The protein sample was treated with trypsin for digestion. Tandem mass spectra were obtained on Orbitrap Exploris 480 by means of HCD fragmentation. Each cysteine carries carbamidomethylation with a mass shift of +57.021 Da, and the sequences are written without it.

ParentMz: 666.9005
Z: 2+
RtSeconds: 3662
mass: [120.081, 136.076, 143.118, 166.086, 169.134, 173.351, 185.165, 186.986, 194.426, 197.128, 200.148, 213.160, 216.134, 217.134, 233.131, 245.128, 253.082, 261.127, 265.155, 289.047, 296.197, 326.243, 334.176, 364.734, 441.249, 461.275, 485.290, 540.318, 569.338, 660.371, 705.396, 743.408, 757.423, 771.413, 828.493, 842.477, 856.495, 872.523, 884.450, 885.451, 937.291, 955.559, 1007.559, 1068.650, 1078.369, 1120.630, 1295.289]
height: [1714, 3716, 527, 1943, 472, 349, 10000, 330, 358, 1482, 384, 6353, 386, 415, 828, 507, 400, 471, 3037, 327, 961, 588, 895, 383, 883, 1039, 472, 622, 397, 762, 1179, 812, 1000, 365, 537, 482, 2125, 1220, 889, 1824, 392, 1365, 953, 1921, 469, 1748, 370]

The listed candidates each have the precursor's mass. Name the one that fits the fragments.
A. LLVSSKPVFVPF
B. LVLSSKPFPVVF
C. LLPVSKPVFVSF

Choice B, LVLSSKPFPVVF.

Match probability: 99%
Ions assigned:
166.09,y1 +F
265.16,y2 +V
461.28,y4 +PV
705.40,y6 +PF
1007.56,y9 +SSK
1120.63,y10 +L
213.16,b2 +LV
326.24,b3 +L
872.52,b8
485.29,b9 2+ +P
1068.65,b10 +V
185.17,a2
169.13,int(PV-CO)
197.13,int(PV)
216.13,int(SK)
217.13,int(PF-CO)
245.13,int(PF)
296.20,int(PVV)
441.25,int(PFPV)
540.32,int(PFPVV)
120.08,immonium F